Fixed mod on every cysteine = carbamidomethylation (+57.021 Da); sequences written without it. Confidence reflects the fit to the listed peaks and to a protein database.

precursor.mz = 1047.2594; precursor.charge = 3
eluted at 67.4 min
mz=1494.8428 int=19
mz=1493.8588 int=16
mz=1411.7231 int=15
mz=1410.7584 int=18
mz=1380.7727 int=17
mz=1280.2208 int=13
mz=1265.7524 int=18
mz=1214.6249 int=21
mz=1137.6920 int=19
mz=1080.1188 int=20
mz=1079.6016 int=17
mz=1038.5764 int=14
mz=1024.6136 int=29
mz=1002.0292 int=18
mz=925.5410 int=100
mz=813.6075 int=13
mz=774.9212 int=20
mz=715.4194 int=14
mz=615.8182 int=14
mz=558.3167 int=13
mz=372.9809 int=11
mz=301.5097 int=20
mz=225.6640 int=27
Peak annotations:
715.4194  y(7)
925.5410  y(9) +PI
1024.6136  y(10) +V
1137.6920  y(11) +I
1265.7524  y(12) +Q
1380.7727  y(13) +D
1493.8588  y(14) +L
1214.6249  b(12)
1410.7584  b(14) +PV
1002.0292  b(19)(2+)
Best candidate: SVQGPLSAELPLPVHVLDQIVPIGTAPLTR plus a sodium ion in place of a proton (+21.982 Da), site not determined (prob. 40%)
Neutral mass: 3138.756 Da

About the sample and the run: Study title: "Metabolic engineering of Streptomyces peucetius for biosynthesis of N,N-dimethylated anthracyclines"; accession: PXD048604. Source species: Streptomyces peucetius subsp. caesius. Digestion: trypsin. Which instrument and fragmentation? Q Exactive HF and HCD.